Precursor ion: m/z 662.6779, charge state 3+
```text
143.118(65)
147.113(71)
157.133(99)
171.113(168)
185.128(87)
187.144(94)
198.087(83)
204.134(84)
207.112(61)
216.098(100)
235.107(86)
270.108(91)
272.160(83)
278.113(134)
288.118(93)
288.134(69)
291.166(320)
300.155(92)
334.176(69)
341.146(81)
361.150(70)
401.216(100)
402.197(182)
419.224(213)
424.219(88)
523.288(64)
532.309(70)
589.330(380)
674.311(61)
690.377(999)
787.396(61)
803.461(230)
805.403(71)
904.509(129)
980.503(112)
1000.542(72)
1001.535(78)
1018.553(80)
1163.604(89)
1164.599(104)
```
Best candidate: IGETASFVYNTITGIQSGK (almost certain)
Modifications: none | Formula: C88H140N22O30 | Calculated monoisotopic mass: 1985.0106 Da | Share of listed intensity explained: 83% | Backbone bonds with an ion: 13 of 18 | Source protein: Branched-chain-amino-acid aminotransferase (Cthe_0856, A3DDR1) | Taxon: Acetivibrio thermocellus | Observed mass: 1985.012 Da | Order taken from the database: I1-G2, T4-V8
Ion assignments:
  690.377 y_7
  589.330 y_6
  291.166 y_3
  803.461 y_8
  419.224 y_4
  402.197 y_4-NH3
  171.113 b_2
  278.113 YN internal
  904.509 y_9
  1164.599 y_11-H2O isotope
  216.098 NT internal
  401.216 y_4-H2O
  288.118 GET internal
  300.155 b_3
  270.108 GET-H2O internal
  1163.604 y_11-H2O
  235.107 SF internal
  204.134 y_2
  272.160 a_3
  198.087 NT-H2O internal
  1018.553 y_10
  1000.542 y_10-H2O
  147.113 y_1
  805.403 b_8
  532.309 y_5
  334.176 SFV internal
  143.118 a_2
  787.396 b_8-H2O
  207.112 SF-CO internal

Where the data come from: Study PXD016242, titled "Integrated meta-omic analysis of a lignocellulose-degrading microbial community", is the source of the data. Sample conditions: organism: SEM1b microbial consortium (Ruminiclostridium thermocellum, Coprothermobacter proteolyticus, Methanothermobacter thermautotrophicus and others); material: cells from culture; medium: spruce cellulose medium; time: 13 h. Cleaved with trypsin. Fragmentation by HCD; spectra measured on Q Exactive.